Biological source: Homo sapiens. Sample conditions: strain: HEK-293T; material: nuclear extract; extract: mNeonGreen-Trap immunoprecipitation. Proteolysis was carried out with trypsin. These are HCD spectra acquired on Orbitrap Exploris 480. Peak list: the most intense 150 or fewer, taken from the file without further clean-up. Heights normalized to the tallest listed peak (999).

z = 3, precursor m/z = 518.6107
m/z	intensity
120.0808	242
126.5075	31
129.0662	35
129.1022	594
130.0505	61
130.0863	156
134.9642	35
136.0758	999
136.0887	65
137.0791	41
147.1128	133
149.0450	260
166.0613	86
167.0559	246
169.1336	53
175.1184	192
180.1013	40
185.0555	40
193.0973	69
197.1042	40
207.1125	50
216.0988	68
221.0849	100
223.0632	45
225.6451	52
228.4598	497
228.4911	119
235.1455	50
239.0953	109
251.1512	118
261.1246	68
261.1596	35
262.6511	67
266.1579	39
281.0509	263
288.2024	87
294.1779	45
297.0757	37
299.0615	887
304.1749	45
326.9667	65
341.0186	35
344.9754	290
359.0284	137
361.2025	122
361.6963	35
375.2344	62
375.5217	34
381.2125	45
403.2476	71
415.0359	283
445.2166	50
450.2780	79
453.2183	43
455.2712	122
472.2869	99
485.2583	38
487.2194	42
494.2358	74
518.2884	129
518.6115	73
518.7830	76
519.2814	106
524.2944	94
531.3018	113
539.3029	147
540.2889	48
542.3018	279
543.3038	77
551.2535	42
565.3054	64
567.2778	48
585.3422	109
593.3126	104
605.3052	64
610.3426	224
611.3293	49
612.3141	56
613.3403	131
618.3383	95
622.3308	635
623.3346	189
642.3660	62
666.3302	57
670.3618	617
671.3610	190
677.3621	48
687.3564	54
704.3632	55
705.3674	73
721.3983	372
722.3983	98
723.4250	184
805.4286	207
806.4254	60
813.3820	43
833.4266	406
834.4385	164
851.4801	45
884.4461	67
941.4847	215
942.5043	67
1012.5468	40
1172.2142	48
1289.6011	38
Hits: {"RIANSAGYVGDRFK": 0.99}
PTMs: none; Calculated mass: 1552.8110 Da; Error: -0.5 ppm; Source protein: BCL-6 corepressor (BCOR, Q6W2J9); Protein positions: 965-978; Stretches of unproven order: R1-N4
Ion assignments: 136.08 imm Y, 622.33 y5, 670.36 b7, 129.10 y1-H2O, 833.43 b8, 721.40 y6, 542.30 b5, 120.08 imm F, 941.48 y8, 805.43 a8, 671.36 b7 isotope, 623.33 y5 isotope, 130.09 y1-NH3, 147.11 y1, 613.34 b6, 361.20 y6^2, 455.27 b4, 585.34 a6, 722.40 y6 isotope, 524.29 b5-H2O, 450.28 y3, 543.30 b5 isotope, 518.61 prec^3, 216.10 internal SAG, 262.65 b5-H2O^2, 565.31 y4, 605.31 y5-NH3, 642.37 a7, 806.43 a8 isotope, 704.36 b13^2, 225.65 y3^2, 294.18 y2, 137.08 imm Y isotope
Likely co-fragmented peptide: RFVQSSQLANHIR, charge 3, m/z 519.29; its peaks: 175.12 y1, 288.20 y2, 304.17 b2, 403.25 b3, 531.30 b4, 539.30 y4, 610.34 y5, 618.34 b5, 705.37 b6, 723.43 y6, 851.48 y7